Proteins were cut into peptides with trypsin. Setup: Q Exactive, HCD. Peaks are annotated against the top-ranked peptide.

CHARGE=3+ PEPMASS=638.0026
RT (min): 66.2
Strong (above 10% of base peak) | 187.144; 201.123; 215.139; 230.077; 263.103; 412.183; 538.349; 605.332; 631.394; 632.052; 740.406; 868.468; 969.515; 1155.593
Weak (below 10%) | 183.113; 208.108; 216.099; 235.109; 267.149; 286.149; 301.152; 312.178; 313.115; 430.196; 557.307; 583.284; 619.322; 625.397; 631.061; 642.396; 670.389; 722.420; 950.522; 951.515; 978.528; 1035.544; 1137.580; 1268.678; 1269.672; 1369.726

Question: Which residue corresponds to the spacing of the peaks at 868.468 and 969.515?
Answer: Delta = 101.047; match: threonine (T) (residue mass 101.048).

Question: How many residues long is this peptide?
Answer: 17 residues in total.

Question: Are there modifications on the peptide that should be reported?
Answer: No, there is none to report.

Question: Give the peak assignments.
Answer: 183.113 = int VT-H2O; 187.144 = a2; 201.123 = int VT; 215.139 = b2; 216.099 = int QS; 230.077 = int DGG; 312.178 = y2; 538.349 = y4; 740.406 = y6; 868.468 = y7; 969.515 = y8; 1137.580 = y9-H2O; 1155.593 = y9; 1268.678 = y10; 1269.672 = y10 iso1; 1369.726 = y11

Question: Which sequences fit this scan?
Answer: TIDGGVTLWTQSDLLHR
Conf.: 0.99

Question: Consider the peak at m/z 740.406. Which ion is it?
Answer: m/z 740.406 is y6: the last 6 residues (SDLLHR), charge 1+.

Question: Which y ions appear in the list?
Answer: y2, y4, y6, y7, y8, y9, y10 and y11.